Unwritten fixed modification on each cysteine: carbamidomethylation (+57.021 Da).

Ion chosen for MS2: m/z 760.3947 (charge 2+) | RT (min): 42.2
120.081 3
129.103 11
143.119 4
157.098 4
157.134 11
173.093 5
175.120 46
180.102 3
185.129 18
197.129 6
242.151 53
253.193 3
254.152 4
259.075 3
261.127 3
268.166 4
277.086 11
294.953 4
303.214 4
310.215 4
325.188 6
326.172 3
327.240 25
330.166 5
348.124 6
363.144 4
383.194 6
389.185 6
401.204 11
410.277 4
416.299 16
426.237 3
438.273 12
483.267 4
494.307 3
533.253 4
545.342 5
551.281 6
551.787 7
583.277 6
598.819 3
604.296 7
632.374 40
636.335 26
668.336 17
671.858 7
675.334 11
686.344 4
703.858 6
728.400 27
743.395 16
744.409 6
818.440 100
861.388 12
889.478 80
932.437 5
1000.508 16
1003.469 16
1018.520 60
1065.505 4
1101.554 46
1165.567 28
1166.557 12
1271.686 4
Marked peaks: {"y1": 175.120, "y2": 303.214, "y3": 416.299, "y4": 545.342, "y5": 632.374, "y7": 818.440, "y8": 889.478, "y9": 1018.520, "y10": 1165.567, "y10++": 583.277, "y12++": 668.336, "y13++": 703.858, "b2": 185.129, "b3": 242.151, "y9-H2O": 1000.508, "y10-CH4SO": 1101.554, "y10-CH4SO++": 551.281, "y12-CH4SO++": 636.335, "y13-CH4SO++": 671.858, "b5-CH4SO": 438.273, "a2": 157.134, "parent-CH4SO++": 728.400, "int. M[+15.9949]E-H2O": 259.075, "int. LM[+15.9949]": 261.127, "int. M[+15.9949]E": 277.086, "int. SEL": 330.166, "int. M[+15.9949]EA": 348.124, "int. AGLM[+15.9949]": 389.185, "y10-CH4SO++ M+1": 551.787}
Plausible peptides: {"LAGLM[+15.9949]EAGESELKR": "very high"}
Monoisotopic mass: 1518.7712 Da | Error: +2.4 ppm | Matched intensity: 75% | Bond coverage: 12 of 13 | Neutral mass: 1518.775 Da

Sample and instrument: Taxonomy: Homo sapiens. Peptide fragmentation: HCD.